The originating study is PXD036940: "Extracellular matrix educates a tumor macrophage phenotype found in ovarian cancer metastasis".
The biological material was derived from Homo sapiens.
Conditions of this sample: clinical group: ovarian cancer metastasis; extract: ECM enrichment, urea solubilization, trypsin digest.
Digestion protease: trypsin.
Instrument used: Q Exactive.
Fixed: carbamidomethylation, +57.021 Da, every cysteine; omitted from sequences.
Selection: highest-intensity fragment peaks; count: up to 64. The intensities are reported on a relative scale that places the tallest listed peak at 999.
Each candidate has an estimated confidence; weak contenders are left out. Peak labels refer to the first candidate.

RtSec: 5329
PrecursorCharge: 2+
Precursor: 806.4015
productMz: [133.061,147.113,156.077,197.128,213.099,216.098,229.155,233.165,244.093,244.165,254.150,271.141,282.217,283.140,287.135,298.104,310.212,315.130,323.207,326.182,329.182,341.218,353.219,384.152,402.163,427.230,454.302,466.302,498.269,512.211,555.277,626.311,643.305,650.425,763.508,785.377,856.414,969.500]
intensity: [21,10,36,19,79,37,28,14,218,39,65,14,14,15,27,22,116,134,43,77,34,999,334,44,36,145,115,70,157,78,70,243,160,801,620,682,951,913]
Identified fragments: 156.077 is y1+, 213.099 is y2+, 216.098 is a2+, 244.093 is b2+, 287.135 is a3+, 298.104 is b3-NH3+, 315.130 is b3+, 326.182 is y3+, 329.182 is internal SQL, 384.152 is b4-H2O+, 402.163 is b4+, 427.230 is y4+, 498.269 is y5+, 512.211 is b5-H2O+, 643.305 is b6+, 785.377 is y8+, 856.414 is y9+, 969.500 is y10+
Candidate peptides:
1. DQASQLLAGTEATLGH (0.99)
Modifications: none
Formula: C67H110N20O26
Calculated mass: 1610.7900 Da
Error: -1.0 ppm
Share of listed intensity explained: 51%
Bonds covered: 11 of 15
Neutral mass: 1610.788 Da
Order not shown by the fragments: D1-Q2, Q5-L6, G9-E11